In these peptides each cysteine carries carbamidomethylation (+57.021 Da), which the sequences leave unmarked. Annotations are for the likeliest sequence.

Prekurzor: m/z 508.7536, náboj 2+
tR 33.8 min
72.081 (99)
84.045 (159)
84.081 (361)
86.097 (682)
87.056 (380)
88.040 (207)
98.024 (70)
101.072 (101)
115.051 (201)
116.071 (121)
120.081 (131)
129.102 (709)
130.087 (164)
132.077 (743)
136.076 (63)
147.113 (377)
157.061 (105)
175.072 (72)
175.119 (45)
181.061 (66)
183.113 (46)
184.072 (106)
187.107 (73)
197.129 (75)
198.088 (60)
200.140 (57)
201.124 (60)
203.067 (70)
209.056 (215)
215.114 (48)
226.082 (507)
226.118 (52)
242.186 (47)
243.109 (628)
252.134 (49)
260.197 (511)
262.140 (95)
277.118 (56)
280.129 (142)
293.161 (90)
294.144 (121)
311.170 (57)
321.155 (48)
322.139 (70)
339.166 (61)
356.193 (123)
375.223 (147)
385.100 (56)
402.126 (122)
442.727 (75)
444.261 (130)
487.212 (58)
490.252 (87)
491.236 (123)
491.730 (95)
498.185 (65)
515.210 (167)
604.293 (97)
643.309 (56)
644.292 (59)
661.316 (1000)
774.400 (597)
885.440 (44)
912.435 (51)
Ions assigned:
mz,ion
147.113,y1 +K
260.197,y2 +L
375.223,y3 +D
490.252,y4 +D
604.293,y5 +N
661.316,y6 +G
774.400,y7 +L
243.109,b2 +NQ
356.193,b3 +L
129.102,y1-H2O
130.087,y1-NH3
242.186,y2-H2O
643.309,y6-H2O
644.292,y6-NH3
885.440,y8-NH3
442.727,y8-H2O²⁺
226.082,b2-NH3
339.166,b3-NH3
87.056,a1
215.114,a2
402.126,int(GNDD)
84.045,imm(Q-NH3)
84.081,imm(K-NH3)
86.097,imm(L/I)
88.040,imm(D)
101.072,imm(Q)
Assignment: NQLGNDDLK
Reliability: high, 99%
Next best: none found
PTMs: none; Monoisotopic mass: 1015.4934 Da; Error: -0.8 ppm; Cleavages seen: 7 of 8; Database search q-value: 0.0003; Protein match: TonB-dependent outer membrane receptor (PBR_2400, D8DUK7); Location: 684-692

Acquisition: The specimen is from Segatella baroniae B14. Conditions of this sample: strain: B14; material: cells; medium: M2-B. Protein digestion was performed with trypsin. Tandem mass spectra were obtained on Q Exactive HF by means of HCD fragmentation.